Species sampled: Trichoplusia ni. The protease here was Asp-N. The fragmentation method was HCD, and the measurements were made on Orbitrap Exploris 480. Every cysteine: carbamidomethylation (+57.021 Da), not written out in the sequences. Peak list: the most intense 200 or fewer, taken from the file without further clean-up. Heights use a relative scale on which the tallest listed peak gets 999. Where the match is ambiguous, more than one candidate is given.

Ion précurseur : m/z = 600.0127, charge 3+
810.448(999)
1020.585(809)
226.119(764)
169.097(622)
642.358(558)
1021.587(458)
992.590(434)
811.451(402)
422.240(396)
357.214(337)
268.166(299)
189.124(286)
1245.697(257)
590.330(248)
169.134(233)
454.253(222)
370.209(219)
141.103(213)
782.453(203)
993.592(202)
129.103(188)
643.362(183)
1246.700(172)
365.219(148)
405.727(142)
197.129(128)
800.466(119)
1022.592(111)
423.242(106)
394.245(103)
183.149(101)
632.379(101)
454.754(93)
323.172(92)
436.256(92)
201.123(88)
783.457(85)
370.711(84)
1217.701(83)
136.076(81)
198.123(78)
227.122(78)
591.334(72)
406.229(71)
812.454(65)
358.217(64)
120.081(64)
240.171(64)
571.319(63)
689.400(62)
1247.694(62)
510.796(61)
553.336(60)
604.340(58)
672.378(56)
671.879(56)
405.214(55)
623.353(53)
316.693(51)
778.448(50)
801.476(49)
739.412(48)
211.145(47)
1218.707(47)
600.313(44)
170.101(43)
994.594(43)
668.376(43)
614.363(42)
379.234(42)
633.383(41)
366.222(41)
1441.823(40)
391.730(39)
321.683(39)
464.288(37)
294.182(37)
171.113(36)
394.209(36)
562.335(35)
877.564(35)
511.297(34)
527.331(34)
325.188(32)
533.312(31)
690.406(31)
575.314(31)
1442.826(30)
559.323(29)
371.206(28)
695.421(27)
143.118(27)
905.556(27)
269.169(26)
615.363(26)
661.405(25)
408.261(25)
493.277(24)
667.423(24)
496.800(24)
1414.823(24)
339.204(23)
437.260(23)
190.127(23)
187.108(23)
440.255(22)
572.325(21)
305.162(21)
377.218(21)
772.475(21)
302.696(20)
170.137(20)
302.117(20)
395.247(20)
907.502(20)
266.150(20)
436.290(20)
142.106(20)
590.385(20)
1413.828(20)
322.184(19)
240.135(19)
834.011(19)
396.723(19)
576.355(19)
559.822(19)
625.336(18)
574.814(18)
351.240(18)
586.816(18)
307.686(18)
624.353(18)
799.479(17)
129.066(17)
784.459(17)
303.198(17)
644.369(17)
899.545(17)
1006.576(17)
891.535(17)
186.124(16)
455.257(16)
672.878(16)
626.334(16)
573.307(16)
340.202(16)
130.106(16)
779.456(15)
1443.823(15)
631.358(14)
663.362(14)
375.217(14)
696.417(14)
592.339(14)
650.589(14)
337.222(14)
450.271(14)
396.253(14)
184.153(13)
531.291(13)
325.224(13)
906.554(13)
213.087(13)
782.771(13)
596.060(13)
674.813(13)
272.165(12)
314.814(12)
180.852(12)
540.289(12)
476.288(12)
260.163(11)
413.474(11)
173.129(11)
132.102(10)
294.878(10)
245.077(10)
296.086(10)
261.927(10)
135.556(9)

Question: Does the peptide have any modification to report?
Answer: None to report.

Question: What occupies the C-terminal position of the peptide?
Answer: A, that is, alanine.

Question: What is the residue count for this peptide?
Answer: Peptide length = 18 residues.

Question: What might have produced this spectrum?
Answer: DVRSLAPAPLPQPVPAVA
Confidence: confident

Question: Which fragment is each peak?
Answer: 810.448: b8, 1020.585: b10, 226.119: int(PQ), 169.097: int(AP), 642.358: b6, 1021.587: b10 isotope, 992.590: a10, 811.451: b8 isotope, 422.240: int(PQPV), 357.214: y4, 268.166: int(VPA), 189.124: y2, 1245.697: b12, 590.330: int(PQPVPA), 169.134: int(PV-CO), 454.253: b9²⁺, 370.209: b7²⁺, 141.103: int(AP-CO), 782.453: a8, 993.592: a10 isotope, 643.362: b6 isotope, 1246.700: b12 isotope, 365.219: int(PVPA), 405.727: b8²⁺, 197.129: int(PV), 1022.592: b10 2nd isotope, 423.242: int(PQPV) isotope, 183.149: int(PL-CO), 632.379: int(PLPQPV), 454.754: b9²⁺ isotope, 323.172: int(PQP), 436.256: int(PLPQ), 201.123: int(SL), 783.457: a8 isotope, 370.711: b7²⁺ isotope, 1217.701: a12, 198.123: int(PQ-CO), 227.122: int(PQ) isotope, 591.334: int(PQPVPA) isotope, 406.229: b8²⁺ isotope, 812.454: b8 2nd isotope, 358.217: y4 isotope, 571.319: b5, 1247.694: b12 2nd isotope, 510.796: b10²⁺, 553.336: y6, 672.378: b13²⁺ isotope, 671.879: b13²⁺, 623.353: b12²⁺, 778.448: y8, 739.412: b7, 211.145: int(PL), 1218.707: a12 isotope, 170.101: int(AP) isotope, 994.594: a10 2nd isotope, 614.363: a6, 379.234: int(PAPL), 633.383: int(PLPQPV) isotope, 366.222: int(PVPA) isotope, 1441.823: b14, 321.683: b6²⁺, 464.288: int(PVPAV), 294.182: int(PVP), 171.113: y2-H2O, 511.297: b10²⁺ isotope, 325.188: int(QPV), 533.312: int(PLPQP), 1442.826: b14 isotope, 559.323: b11²⁺, 371.206: b3, 269.169: int(VPA) isotope, 615.363: a6 isotope, 1414.823: a14 isotope, 339.204: y4-H2O, 437.260: int(PLPQ) isotope, 190.127: y2 isotope, 187.108: a2, 572.325: b5 isotope, 170.137: int(PV-CO) isotope, 907.502: b9, 266.150: int(PAP), 142.106: int(AP-CO) isotope, 1413.828: a14, 322.184: b6²⁺ isotope, 240.135: int(APA), 396.723: b8-H2O²⁺, 559.822: b11²⁺ isotope, 625.336: b6-NH3, 784.459: a8 2nd isotope, 644.369: b6 2nd isotope, 891.535: y9, 455.257: b9²⁺ 2nd isotope, 672.878: b13²⁺ 2nd isotope, 779.456: y8 isotope, 1443.823: b14 2nd isotope, 663.362: b13-NH3²⁺, 592.339: int(PQPVPA) 2nd isotope, 184.153: int(PL-CO) isotope, 476.288: int(PAPLP), 260.163: y3, 173.129: int(SL-CO)

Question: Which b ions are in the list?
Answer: b3, b5, b6, b7, b8, b9, b10, b11, b12, b13 and b14.

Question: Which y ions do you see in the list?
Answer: y2, y3, y4, y6, y8 and y9.

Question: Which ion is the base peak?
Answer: The peak at m/z 810.448 comes from b8, that is, the first 8 residues (DVRSLAPA), charge 1+.